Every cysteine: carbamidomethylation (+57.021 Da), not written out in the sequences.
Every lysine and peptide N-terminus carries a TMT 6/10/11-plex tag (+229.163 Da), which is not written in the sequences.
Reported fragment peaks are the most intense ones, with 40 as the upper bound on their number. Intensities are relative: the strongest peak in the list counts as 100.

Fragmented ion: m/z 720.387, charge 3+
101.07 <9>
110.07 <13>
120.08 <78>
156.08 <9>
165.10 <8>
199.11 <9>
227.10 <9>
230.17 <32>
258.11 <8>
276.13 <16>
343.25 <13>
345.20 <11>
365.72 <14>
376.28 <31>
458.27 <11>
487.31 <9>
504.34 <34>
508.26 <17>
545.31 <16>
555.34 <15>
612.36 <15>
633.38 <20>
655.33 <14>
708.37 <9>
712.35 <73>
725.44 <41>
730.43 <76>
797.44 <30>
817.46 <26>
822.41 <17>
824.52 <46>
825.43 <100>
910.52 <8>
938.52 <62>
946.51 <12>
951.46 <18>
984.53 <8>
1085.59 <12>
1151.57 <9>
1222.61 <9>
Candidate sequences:
* DYFGLLFQESPEQK | almost certain
PTMs: only the fixed ones
Molecular formula: C95[13C]8H153N19[15N]2O29
Share of listed intensity explained: 73%
Cleavages seen: 13 of 13
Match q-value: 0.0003
Source protein: Band 4.1-like protein 2 (EPB41L2, O43491)
Location: 257-270
Precursor neutral mass: 2158.139 Da
Residues whose order the peaks leave open: none
Fragment assignments: {"376.28": "y1+ +K", "504.34": "y2+ +Q", "633.38": "y3+ +E", "730.43": "y4+ +P", "365.72": "y4++", "817.46": "y5+ +S", "946.51": "y6+ +E", "345.20": "b1+ +D", "508.26": "b2+ +Y", "655.33": "b3+ +F", "712.35": "b4+ +G", "825.43": "b5+ +L", "938.52": "b6+ +L", "1085.59": "b7+ +F", "487.31": "y2-NH3+", "797.44": "a5+", "910.52": "a6+", "199.11": "PE-CO internal", "227.10": "PE internal", "258.11": "QE internal", "276.13": "FQ internal", "101.07": "Q immonium", "120.08": "F immonium", "230.17": "cleaved tag"}

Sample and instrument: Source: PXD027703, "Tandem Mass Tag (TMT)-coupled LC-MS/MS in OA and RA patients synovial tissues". The sample is from Homo sapiens. Quantitative proteomics comparing synovial tissue from rheumatoid arthritis and osteoarthritis patients undergoing joint replacement. Patient samples were pooled into three groups per disease, TMT-labelled, combined into one multiplex and fractionated by high pH reversed phase; each run is one fraction of the mixed sample. Peptides were produced with trypsin as the protease. How were the spectra acquired? On Q Exactive, using HCD.